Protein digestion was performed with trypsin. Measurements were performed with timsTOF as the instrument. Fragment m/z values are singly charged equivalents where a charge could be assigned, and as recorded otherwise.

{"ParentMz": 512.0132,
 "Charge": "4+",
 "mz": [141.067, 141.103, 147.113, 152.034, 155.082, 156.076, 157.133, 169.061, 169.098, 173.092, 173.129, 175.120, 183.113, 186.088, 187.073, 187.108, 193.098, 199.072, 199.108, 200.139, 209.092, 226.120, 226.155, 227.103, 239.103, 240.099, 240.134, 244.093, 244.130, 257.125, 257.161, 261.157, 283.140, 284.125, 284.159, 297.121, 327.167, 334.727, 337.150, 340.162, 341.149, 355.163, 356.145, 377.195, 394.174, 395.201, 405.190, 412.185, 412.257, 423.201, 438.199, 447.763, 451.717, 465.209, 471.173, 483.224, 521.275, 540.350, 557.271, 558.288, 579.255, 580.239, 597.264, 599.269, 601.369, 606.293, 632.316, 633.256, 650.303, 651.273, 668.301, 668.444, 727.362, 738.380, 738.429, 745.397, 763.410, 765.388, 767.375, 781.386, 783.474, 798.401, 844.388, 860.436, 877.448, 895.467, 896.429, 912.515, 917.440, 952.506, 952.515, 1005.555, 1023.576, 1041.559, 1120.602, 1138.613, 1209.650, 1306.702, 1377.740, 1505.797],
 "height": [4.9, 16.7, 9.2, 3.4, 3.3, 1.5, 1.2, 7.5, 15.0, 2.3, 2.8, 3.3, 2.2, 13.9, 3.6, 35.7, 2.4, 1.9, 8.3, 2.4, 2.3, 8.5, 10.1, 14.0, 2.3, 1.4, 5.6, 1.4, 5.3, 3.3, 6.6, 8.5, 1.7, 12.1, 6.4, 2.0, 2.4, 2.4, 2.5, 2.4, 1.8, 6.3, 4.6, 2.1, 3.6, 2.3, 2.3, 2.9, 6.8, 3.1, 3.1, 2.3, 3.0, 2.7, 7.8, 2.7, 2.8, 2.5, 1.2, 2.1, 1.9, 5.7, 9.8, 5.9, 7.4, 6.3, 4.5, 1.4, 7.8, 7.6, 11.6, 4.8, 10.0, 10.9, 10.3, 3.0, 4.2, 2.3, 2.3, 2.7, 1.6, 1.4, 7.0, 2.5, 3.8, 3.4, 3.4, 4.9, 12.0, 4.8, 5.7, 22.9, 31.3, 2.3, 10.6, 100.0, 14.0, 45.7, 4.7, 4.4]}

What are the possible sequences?
GQAGPEGAAPAPEEDKKPKPA - 0.99

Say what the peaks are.
155.08 = int GP, 169.06 = b2-NH3, 169.10 = y2-H2O, 186.09 = b2, 187.07 = int EG, 187.11 = y2, 199.11 = int PE-CO, 209.09 = int PE-H2O, 226.12 = int AGP, 226.16 = int KP, 227.10 = int PE, 240.10 = b3-NH3, 240.13 = int AAP, 244.13 = int DK, 257.13 = b3, 284.13 = int GPE, 297.12 = b4-NH3, 334.73 = y6²⁺, 355.16 = int AGPE, 356.15 = int PEE, 394.17 = b5-NH3, 412.26 = y4, 471.17 = int PEED, 540.35 = y5, 579.26 = b7-H2O, 580.24 = b7-NH3, 597.26 = b7, 599.27 = int PEEDK, 651.27 = b8-NH3, 668.30 = b8, 668.44 = y6, 727.36 = int PEEDKK, 783.47 = y7, 912.52 = y8, 1041.56 = y9, 1120.60 = y10-H2O, 1138.61 = y10, 1209.65 = y11, 1306.70 = y12, 1377.74 = y13, 1505.80 = y15

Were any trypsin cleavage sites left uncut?
After K16; 1 in total.

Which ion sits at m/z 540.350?
You are looking at y5 at m/z 540.350, which corresponds to the last 5 residues (KPKPA), charge 1+.

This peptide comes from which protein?
Hypoxia up-regulated protein 1 (Hyou1, Q9JKR6), residues 670 to 690.

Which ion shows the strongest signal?
The ion y10 gives the peak at m/z 1138.613; it corresponds to the last 10 residues (PEEDKKPKPA), charge 1+.